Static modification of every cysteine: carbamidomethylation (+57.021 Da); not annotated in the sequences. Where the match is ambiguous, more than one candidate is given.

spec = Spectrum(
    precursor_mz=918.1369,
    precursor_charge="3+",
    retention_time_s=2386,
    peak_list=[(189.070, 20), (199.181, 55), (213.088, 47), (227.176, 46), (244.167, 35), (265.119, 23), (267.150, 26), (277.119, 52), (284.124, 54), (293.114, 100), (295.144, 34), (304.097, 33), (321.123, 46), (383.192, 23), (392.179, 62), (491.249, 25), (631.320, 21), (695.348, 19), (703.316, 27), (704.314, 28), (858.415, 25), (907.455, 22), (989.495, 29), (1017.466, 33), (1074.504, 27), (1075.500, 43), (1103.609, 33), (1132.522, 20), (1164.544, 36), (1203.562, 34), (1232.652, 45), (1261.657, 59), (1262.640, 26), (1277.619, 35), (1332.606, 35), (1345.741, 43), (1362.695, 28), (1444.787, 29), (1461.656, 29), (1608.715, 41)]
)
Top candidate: RIDFSPN[+0.9840]GEFLITPSGIQFEQVEK - moderate
Neutral mass: 2751.389 Da
Assigned peaks:
ion	m/z
y11^2	631.320
b16-17^2	858.415
y7	907.455
b9	1017.466
b10	1164.544
y11	1261.657
b11	1277.619
y12	1362.695

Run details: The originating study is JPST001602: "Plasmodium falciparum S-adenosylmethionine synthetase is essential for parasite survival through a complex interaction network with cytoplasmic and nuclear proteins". Experimental condition: organism: Plasmodium falciparum; strain: NF54; extract: streptavidin pull-down of biotinylated proteins; method: nanoLC-MS/MS Orbitrap Exploris 480 DDA positive mode. Digestion: trypsin. How were the ions fragmented? By HCD.